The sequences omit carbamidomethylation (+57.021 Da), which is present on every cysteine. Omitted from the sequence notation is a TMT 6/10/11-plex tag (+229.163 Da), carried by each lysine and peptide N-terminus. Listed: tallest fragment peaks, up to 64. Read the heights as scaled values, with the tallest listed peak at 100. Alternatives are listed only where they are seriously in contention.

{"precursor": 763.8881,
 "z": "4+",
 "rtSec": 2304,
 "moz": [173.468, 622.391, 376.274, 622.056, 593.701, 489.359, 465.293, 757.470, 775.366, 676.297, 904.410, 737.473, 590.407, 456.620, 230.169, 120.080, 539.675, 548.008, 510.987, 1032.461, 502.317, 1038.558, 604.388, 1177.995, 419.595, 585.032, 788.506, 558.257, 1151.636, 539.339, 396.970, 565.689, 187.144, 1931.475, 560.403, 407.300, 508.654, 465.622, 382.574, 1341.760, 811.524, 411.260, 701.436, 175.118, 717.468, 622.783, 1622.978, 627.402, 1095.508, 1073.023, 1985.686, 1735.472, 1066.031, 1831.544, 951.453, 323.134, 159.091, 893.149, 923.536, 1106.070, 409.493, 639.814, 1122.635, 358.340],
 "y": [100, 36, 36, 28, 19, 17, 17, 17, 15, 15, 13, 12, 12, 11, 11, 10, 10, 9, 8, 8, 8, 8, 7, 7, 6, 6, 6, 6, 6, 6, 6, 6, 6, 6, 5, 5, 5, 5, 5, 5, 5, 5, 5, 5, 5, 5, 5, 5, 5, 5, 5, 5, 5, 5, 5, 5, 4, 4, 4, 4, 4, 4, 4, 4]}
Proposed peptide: DDSEVEQTEVQVNQALDGEFTIK - secure, 99%
Mods: only the fixed ones; Molecular formula: C125[13C]8H212N30[15N]2O49; Intensity explained: 26%; Cleavages seen: 11 of 22; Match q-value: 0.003; From protein: Probable alpha/beta-glucosidase agdC (CTHT_0050770, G0SD45); Order not fixed by the main ion series: D1-E4, T8-A15, G18-E19
Fragment ions: y1 = 376.274 | y2 = 489.359 | y3 = 590.407 | y4 = 737.473 | y6 = 923.536 | y7 = 1038.558 | y8 = 1151.636 | b4 = 676.297 | b5 = 775.366 | b6 = 904.410 | b7 = 1032.461 | imm. F = 120.080 | whole tag = 230.169

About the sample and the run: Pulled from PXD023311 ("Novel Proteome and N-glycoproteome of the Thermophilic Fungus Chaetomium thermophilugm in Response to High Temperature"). Sampled organism(s): Thermochaetoides thermophila. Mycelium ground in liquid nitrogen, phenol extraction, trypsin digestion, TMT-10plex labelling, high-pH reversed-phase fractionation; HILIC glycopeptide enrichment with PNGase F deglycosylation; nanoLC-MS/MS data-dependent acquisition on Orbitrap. Digestion: trypsin. Setup: Q Exactive Plus, HCD.